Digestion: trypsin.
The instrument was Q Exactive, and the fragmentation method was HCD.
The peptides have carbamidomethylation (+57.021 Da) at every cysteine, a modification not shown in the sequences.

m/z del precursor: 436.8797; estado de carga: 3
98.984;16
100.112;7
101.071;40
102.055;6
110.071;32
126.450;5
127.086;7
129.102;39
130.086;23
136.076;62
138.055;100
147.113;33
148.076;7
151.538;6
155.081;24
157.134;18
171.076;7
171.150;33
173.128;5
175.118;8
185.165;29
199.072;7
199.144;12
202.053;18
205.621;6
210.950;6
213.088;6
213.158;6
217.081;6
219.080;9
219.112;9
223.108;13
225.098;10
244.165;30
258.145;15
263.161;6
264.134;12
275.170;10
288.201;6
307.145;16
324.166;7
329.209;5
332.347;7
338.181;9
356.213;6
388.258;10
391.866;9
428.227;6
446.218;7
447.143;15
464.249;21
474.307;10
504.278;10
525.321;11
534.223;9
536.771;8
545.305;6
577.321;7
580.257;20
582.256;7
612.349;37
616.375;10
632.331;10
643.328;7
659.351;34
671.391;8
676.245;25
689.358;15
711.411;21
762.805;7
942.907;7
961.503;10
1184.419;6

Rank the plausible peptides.
AM[Oxidation]ESYVSHLQK (high, 99%)

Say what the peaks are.
147.113 (y1) | 275.170 (y2) | 388.258 (y3) | 525.321 (y4) | 263.161 (y4^2) | 612.349 (y5) | 711.411 (y6) | 356.213 (y6^2) | 961.503 (y8) | 219.080 (b2) | 129.102 (y1-H2O) | 130.086 (y1-NH3) | 258.145 (y2-NH3) | 536.771 (y9-H2O^2) | 155.081 (b2-CH4SO) | 534.223 (b5-CH4SO) | 324.166 (internal VSH) | 338.181 (internal SHL) | 101.071 (immonium Q) | 102.055 (immonium E) | 110.071 (immonium H) | 136.076 (immonium Y)

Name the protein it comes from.
Uncharacterized GPI-anchored protein At1g61900 (At1g61900, Q8GUI4, Arabidopsis thaliana), residues 289 to 299; it is shared, with other genes numbering 3.

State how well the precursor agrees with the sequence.
Error in ppm: -0.5 (calculated m/z 436.8799).